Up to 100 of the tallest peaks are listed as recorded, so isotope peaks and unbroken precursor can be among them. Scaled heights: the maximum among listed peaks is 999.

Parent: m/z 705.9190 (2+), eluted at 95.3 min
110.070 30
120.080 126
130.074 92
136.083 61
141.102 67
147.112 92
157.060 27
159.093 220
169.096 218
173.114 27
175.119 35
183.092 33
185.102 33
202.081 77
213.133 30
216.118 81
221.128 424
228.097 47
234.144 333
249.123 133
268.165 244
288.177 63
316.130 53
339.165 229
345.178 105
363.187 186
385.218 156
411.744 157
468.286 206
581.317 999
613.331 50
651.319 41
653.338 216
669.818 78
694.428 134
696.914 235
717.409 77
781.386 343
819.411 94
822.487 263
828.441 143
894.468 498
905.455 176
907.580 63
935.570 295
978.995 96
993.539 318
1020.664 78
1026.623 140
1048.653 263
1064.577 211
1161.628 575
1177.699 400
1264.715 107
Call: LRDPVLQLIESK
Confidence in the match: firm
PTMs: none; Elemental formula: C63H111N17O19; Error: -0.5 ppm; Share of listed intensity explained: 33%; Cleavages seen: 7 of 11; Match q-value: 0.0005; Protein match: RAP domain-containing protein (POCTA_138.1.T0120374, A0A8S1SNH2); Location: 396-407
Peaks accounted for: 147.112 y1, 234.144 y2, 363.187 y3, 717.409 y6, 1026.623 y9, 385.218 b3, 694.428 b6, 822.487 b7, 411.744 b7 2+, 935.570 b8, 468.286 b8 2+, 1048.653 b9, 1177.699 b10, 1264.715 b11, 345.178 y3-H2O, 696.914 parent-H2O 2+

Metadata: The proteins were cleaved with trypsin. Mass spectrometer used: LTQ Orbitrap Elite.